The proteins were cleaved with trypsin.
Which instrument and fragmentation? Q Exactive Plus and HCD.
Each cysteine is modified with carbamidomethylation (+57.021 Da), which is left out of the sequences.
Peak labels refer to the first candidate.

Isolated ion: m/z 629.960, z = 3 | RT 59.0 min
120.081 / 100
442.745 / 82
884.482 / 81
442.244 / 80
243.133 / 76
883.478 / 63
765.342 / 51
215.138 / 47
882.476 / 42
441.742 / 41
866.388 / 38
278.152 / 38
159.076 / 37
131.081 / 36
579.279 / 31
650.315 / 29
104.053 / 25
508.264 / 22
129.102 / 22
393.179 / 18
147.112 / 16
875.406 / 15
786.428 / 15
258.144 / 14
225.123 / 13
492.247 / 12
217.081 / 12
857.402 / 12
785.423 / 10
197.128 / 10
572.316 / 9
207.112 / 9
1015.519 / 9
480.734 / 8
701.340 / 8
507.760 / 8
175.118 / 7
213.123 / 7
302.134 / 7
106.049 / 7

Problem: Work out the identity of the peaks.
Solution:
  147.112 y_1
  278.152 y_2
  393.179 y_3
  492.247 y_4
  579.279 y_5
  650.315 y_6
  765.342 y_7
  866.388 y_8
  159.076 b_2
  258.144 b_3
  701.340 b_7
  875.406 b_9
  129.102 y_1-H2O
  857.402 b_9-H2O
  131.081 a_2
  217.081 internal TD
  302.134 internal SVD
  104.053 imm M
  120.081 imm F

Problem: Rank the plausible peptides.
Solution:
* SAVEKDASSFTDASVDMK: confident, 99%

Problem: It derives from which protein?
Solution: LysM domain-containing protein (AXG93_3265s1020, A0A176VM98), residues 47 to 64.

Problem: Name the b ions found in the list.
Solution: b2, b3, b7 and b9.